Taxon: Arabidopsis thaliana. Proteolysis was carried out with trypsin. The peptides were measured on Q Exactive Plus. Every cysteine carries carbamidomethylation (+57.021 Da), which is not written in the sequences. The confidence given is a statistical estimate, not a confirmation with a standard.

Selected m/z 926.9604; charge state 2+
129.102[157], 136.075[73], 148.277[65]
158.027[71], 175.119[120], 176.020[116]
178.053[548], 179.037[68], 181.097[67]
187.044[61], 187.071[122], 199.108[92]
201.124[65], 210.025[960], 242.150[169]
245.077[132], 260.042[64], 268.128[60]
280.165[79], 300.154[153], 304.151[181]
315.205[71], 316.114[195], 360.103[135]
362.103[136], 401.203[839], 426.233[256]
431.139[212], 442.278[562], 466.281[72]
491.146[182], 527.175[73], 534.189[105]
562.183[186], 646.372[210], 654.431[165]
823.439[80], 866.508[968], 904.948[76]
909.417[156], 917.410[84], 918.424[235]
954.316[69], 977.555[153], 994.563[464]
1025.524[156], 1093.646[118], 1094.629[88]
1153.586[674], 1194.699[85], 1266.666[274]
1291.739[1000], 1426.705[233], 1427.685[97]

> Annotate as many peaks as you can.
y1 = 175.119; y4 = 442.278; y6 = 654.431; y8 = 866.508; y9 = 994.563; y10 = 1093.646; y12 = 1291.739; y12(2+) = 646.372; b3 = 362.103; b4 = 491.146; b5 = 562.183; a5 = 534.189; internal DEA = 316.114; internal DDE = 360.103; internal PTVQ = 426.233; internal DDEA = 431.139

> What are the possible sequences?
1. MDDEAPTVQPDLVPVAR 99%

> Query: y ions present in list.
y1, y4, y6, y8, y9, y10 and y12.